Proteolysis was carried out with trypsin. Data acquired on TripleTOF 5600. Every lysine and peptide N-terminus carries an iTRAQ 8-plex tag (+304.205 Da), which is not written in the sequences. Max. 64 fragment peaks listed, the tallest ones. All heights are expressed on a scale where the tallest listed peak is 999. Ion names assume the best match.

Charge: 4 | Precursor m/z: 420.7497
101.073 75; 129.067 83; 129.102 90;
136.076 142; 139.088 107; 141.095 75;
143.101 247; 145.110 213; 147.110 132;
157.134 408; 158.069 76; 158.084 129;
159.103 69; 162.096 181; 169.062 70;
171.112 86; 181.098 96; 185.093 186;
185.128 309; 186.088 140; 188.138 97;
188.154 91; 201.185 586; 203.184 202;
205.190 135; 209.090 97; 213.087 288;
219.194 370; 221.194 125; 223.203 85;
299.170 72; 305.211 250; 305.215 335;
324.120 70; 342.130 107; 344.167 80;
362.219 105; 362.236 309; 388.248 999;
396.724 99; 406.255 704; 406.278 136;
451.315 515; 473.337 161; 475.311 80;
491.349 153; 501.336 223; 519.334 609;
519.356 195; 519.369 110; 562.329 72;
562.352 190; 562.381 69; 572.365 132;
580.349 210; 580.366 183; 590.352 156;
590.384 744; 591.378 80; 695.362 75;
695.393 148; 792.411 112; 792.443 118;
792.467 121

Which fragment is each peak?
- y1 +K, 451.315
- y2 +E, 580.366
- y3 +D, 695.393
- y4 +P, 792.443
- y4++, 396.724
- b1 +T, 406.255
- b2 +I, 519.334
- b3 +A, 590.384
- y2-H2O, 562.352
- b2-H2O, 501.336
- b3-H2O, 572.365
- a2, 491.349
- a3, 562.381
- LGQ internal, 299.170
- PDE-H2O internal, 324.120
- PDE internal, 342.130
- immonium Q, 101.073
- whole tag, 305.215
- b3 iso1, 591.378

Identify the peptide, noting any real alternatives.
TIALGQPDEK - firm